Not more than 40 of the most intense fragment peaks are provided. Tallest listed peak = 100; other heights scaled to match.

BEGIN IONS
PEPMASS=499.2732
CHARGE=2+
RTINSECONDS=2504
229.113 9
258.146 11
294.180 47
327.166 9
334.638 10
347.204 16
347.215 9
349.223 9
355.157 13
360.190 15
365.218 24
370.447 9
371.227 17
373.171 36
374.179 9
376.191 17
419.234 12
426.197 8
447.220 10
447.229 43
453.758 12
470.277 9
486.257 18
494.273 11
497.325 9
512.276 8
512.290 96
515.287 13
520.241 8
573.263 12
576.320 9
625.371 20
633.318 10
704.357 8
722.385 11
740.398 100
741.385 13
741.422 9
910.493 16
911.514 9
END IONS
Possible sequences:
1. SGLDIFAKF (confidence 99%)
Molecular formula: C48H72N10O13; Monoisotopic mass: 996.5280 Da; Intensity explained: 57%; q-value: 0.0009; From protein: Chloride intracellular channel protein 1 (Clic1, Q9Z1Q5); Position in protein: 106-114; Protein's organism: Mus musculus; Residues whose order the peaks leave open: G2-L3, K8-F9
Fragment annotation: b3 (258.146) | y2 (294.180) | b4-H2O (355.157) | y3 (365.218) | b4 (373.171) | b5 (486.257) | y4-H2O (494.273) | y4 (512.290) | y5 (625.371) | b6 (633.318) | b7 (704.357) | y6-H2O (722.385) | y6 (740.398) | y8 (910.493)

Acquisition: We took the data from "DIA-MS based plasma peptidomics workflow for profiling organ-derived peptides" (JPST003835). Species of origin: Mus musculus. The sample: material: plasma; extract: endogenous peptide extract. The experiment did not involve protease digestion of the sample. Measured on timsTOF HT.